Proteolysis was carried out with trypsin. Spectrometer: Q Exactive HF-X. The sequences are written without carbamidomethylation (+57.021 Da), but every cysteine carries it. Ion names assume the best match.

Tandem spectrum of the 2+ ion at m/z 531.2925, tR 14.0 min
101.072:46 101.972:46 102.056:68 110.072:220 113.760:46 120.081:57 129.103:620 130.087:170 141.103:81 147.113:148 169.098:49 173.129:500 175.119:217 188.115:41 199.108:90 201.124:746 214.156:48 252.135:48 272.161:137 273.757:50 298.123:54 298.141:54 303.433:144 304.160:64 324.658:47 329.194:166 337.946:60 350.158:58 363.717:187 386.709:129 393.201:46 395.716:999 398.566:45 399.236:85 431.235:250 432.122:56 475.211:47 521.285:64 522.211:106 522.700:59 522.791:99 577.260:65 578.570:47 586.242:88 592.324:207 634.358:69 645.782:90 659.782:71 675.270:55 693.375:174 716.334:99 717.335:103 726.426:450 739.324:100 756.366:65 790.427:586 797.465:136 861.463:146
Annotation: int(AP-CO) 141.103, int(AP) 169.098, a2 173.129, y1 175.119, int(PT) 199.108, b2 201.124, b3 272.161, y7-CH4SO++ 363.717, y7-H2O++ 386.709, y7++ 395.716, y8-CH4SO++ 399.236, y8++ 431.235, y4 521.285, y5 592.324, y6 693.375, y7-CH4SO 726.426, y7 790.427, y8-CH4SO 797.465, y8 861.463
Top hit: SLAPTAAM(+15.99)KR
Probability: 0.99
PTMs: oxidation on M8
Precursor mass error: +0.5 ppm
Intensity explained: 59%
Backbone bonds with an ion: 6 of 9
Neutral mass: 1060.570 Da